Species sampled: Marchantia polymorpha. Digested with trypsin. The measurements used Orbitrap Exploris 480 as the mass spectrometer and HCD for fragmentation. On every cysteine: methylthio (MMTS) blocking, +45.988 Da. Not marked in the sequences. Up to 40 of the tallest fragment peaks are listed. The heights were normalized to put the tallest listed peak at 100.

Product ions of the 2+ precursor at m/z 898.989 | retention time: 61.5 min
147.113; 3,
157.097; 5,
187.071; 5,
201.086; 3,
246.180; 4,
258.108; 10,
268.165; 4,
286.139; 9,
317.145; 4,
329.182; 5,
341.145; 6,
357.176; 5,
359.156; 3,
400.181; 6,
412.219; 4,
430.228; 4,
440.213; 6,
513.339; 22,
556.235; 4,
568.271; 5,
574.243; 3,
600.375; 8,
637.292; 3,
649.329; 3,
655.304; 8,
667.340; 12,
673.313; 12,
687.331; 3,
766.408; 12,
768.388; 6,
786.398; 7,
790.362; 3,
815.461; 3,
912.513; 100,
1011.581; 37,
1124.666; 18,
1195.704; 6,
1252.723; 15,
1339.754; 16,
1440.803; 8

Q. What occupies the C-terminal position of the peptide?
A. Lysine (K).

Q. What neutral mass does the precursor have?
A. 1795.963 Da, where the mass equals 2 times (m/z − 1.00728).

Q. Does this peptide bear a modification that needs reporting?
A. No modifications to list.

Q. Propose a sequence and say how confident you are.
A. VGEATSGAIVPSQSPAVVK [0.99]

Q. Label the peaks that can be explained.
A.
147.113 y1+
157.097 b2+
187.071 internal GE
201.086 internal EA
246.180 y2+
258.108 internal GEA
268.165 internal PAV
286.139 b3+
317.145 internal ATSG
329.182 a4+
357.176 b4+
359.156 internal GEAT
400.181 internal PSQS
412.219 internal VPSQ
440.213 b5-H2O+
513.339 y5+
568.271 internal PSQSPA
600.375 y6+
655.304 b8-H2O+
673.313 b8+
768.388 b9-H2O+
786.398 b9+
815.461 y8+
912.513 y9+
1011.581 y10+
1124.666 y11+
1195.704 y12+
1252.723 y13+
1339.754 y14+
1440.803 y15+